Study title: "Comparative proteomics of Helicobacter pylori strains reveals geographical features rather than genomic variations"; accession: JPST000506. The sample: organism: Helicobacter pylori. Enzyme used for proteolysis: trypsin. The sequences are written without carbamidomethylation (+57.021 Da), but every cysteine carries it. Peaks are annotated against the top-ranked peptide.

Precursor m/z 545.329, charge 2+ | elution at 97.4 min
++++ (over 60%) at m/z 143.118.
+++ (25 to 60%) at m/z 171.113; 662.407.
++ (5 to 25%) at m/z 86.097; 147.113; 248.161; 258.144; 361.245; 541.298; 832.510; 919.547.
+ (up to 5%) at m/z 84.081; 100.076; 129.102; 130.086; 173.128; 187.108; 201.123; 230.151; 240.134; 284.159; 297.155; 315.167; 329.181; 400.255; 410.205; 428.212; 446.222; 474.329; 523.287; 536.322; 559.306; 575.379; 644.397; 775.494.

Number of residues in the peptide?
Peptide length = 11 residues.

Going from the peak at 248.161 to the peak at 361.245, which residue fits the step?
The residue matching the gap of 113.084 is leucine or isoleucine (L/I), residue mass 113.084.

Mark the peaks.
147.113: y1, 248.161: y2, 361.245: y3, 474.329: y4, 575.379: y5, 662.407: y6, 775.494: y7, 832.510: y8, 919.547: y9, 171.113: b2, 258.144: b3, 315.167: b4, 129.102: y1-H2O, 130.086: y1-NH3, 644.397: y6-H2O, 240.134: b3-H2O, 297.155: b4-H2O, 143.118: a2, 230.151: a3, 536.322: precursor-H2O^2, 173.128: int. IS-CO, 187.108: int. VS, 201.123: int. IS, 84.081: immonium K-NH3, 86.097: immonium L/I

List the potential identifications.
1) AVSGISTIITK (0.99)

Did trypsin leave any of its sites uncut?
No missed sites.

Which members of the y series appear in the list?
y1, y2, y3, y4, y5, y6, y7, y8 and y9.